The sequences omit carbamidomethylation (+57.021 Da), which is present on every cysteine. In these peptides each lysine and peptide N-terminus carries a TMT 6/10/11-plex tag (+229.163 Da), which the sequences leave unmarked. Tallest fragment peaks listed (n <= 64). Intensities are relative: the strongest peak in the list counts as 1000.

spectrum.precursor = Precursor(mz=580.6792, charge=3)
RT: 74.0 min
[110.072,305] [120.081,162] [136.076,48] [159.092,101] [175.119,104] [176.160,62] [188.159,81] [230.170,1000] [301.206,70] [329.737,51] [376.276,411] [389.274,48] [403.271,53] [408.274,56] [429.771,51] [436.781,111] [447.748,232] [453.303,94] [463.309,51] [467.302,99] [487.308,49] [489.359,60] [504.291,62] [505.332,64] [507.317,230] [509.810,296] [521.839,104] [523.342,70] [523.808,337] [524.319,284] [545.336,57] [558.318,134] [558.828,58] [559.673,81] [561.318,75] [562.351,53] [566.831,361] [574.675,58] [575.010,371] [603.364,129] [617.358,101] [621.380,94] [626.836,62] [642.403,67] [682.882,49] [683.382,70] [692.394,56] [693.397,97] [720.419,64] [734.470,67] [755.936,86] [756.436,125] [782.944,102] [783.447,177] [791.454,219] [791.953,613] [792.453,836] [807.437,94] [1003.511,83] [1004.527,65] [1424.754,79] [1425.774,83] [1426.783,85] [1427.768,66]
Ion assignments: y1 +K at 376.276; y2 +M at 507.317; y3 +W at 693.397; y4 +N at 807.437; y7²⁺ +KFQ at 720.419; b1 +A at 301.206; b2²⁺ +K at 329.737; b3²⁺ +F at 403.271; b4²⁺ +Q at 467.302; b5²⁺ +N at 524.319; b6²⁺ +W at 617.358; b7²⁺ +M at 682.882; p-H2O³⁺ at 574.675; p-NH3³⁺ at 575.010; immonium F at 120.081; immonium W at 159.092; whole tag at 230.170; b7²⁺ M+1 at 683.382
Sequence: AKFQNWMK
Match probability: 99%
Other possibilities: none
Precursor mass error: -0.2 ppm; Organism: Mus musculus; Observed mass: 1739.016 Da; Order not shown by the fragments: none

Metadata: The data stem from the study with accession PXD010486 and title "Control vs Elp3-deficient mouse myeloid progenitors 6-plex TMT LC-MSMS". In terms of species, the sample is from Mus musculus. Enzyme: trypsin. Acquired on Q Exactive.